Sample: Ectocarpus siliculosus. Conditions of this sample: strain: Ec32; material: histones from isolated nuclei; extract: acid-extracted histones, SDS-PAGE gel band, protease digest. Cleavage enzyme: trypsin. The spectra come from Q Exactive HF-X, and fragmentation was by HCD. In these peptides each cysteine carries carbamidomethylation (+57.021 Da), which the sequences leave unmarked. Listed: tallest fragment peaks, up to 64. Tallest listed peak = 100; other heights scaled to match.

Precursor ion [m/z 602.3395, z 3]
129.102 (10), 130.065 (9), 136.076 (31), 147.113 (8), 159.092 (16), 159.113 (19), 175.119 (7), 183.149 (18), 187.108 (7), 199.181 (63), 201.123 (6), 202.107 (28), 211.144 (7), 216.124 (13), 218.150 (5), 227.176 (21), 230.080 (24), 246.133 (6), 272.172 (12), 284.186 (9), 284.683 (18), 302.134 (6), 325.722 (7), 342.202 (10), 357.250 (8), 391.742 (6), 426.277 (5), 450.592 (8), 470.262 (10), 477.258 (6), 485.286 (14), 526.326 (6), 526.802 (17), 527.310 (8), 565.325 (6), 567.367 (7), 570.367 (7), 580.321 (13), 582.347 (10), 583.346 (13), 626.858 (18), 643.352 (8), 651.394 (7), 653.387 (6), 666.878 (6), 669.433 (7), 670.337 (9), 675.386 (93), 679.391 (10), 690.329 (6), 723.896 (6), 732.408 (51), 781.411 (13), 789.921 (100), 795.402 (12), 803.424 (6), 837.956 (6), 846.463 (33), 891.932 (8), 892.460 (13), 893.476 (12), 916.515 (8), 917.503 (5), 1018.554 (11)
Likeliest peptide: ILDNPSLLANTAPGRPR
Confidence: 99%
Competing matches: -
Modifications: none
Elemental formula: C78H133N25O24
Intensity explained: 53%
Backbone bonds with an ion: 12 of 16
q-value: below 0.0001
Precursor neutral mass: 1803.997 Da
Assigned peaks: {"175.119": "y1", "199.181": "a2", "201.123": "int. SL", "227.176": "b2", "272.172": "y2", "342.202": "b3", "470.262": "y9^2", "526.802": "y10^2", "565.325": "y5-NH3", "582.347": "y5", "583.346": "y11^2", "626.858": "y12^2", "653.387": "y6", "666.878": "y13-NH3^2", "675.386": "y13^2", "723.896": "y14-NH3^2", "732.408": "y14^2", "781.411": "y15-NH3^2", "789.921": "y15^2", "837.956": "y16-NH3^2", "846.463": "y16^2"}